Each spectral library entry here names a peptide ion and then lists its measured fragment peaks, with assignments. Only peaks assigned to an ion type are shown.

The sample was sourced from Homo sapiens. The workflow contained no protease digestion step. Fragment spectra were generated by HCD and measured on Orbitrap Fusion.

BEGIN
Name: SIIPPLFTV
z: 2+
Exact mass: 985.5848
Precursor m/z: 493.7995
m/e & relative abundance & Ion \\
86.097 & 71 & L/I immonium \\
118.087 & 35 & y1 \\
120.081 & 34 & F immonium \\
167.118 & 5 & internal PP-CO \\
173.129 & 100 & a2 \\
183.150 & 18 & internal IP-CO \\
195.114 & 8 & internal PP \\
201.124 & 73 & b2 \\
211.145 & 20 & internal IP \\
219.135 & 51 & y2 \\
221.129 & 7 & internal FT-CO \\
249.124 & 11 & internal FT \\
308.198 & 28 & internal IPP \\
314.209 & 25 & b3 \\
348.193 & 5 & y3-H2O \\
358.214 & 5 & internal PLF \\
366.204 & 9 & y3 \\
411.262 & 3 & b4 \\
455.267 & 14 & internal PPLF \\
556.315 & 6 & internal PPLFT \\
576.341 & 4 & y5 \\
621.399 & 8 & b6 \\
655.384 & 15 & y6-H2O \\
673.394 & 41 & y6 \\
768.467 & 21 & b7 \\
786.478 & 7 & y7 \\
869.515 & 9 & b8 \\
END
Certainty: 99%

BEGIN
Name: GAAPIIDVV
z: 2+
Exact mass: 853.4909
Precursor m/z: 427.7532
m/e & relative abundance & Ion \\
86.096 & 35 & L/I immonium \\
101.071 & 22 & a2 \\
118.086 & 100 & y1 \\
129.066 & 31 & b2 \\
141.102 & 4 & internal AP-CO \\
169.097 & 9 & internal AP \\
183.149 & 57 & internal PI-CO \\
187.108 & 17 & internal DV-CO \\
200.103 & 17 & b3 \\
211.144 & 38 & internal PI \\
215.102 & 14 & internal DV \\
217.155 & 12 & y2 \\
229.118 & 6 & internal ID \\
282.181 & 6 & internal API \\
297.156 & 9 & b4 \\
324.228 & 10 & internal PII \\
382.245 & 4 & a5 \\
410.240 & 12 & b5 \\
439.255 & 51 & internal PIID \\
523.324 & 16 & b6 \\
538.323 & 10 & internal PIIDV \\
638.350 & 35 & b7 \\
655.402 & 14 & y6 \\
709.424 & 5 & a8 \\
719.410 & 4 & b8-H2O \\
737.417 & 37 & b8 \\
END
Certainty: 99%